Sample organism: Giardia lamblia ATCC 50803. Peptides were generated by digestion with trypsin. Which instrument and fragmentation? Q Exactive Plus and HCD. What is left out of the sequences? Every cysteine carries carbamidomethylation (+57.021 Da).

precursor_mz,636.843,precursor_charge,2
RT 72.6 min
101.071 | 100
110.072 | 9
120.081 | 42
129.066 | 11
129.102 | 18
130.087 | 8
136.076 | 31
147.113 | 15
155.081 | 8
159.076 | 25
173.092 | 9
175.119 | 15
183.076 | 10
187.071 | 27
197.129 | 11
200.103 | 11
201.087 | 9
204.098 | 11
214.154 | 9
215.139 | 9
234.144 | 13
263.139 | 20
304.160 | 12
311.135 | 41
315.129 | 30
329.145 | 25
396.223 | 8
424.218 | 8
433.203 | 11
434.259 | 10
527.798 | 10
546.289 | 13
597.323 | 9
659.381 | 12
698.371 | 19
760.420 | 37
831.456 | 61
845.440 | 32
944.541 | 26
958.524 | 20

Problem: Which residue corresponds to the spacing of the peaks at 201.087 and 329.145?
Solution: With a residue mass of 128.059, glutamine (Q) matches the gap of 128.058.

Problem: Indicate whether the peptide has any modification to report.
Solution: Modifications to report: none.

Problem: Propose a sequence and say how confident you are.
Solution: EAQIATLLEER
Reliability: very strong, 99%

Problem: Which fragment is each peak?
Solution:
- y1, 175.12
- y2, 304.16
- y3, 433.20
- y4, 546.29
- y6, 760.42
- y7, 831.46
- y8, 944.54
- b2, 201.09
- b3, 329.15
- y9-H2O++, 527.80
- b2-H2O, 183.08
- b3-H2O, 311.14
- b4-H2O, 424.22
- a2, 173.09
- Imm-Q, 101.07
Further peaks fit a co-eluting peptide: DAQLFTYSISK, 2+, precursor 636.83. Ions: y1 147.11, b2 187.07, y2 234.14, b3 315.13, y4 434.26, y5 597.32, y6 698.37, y7 845.44, y8 958.52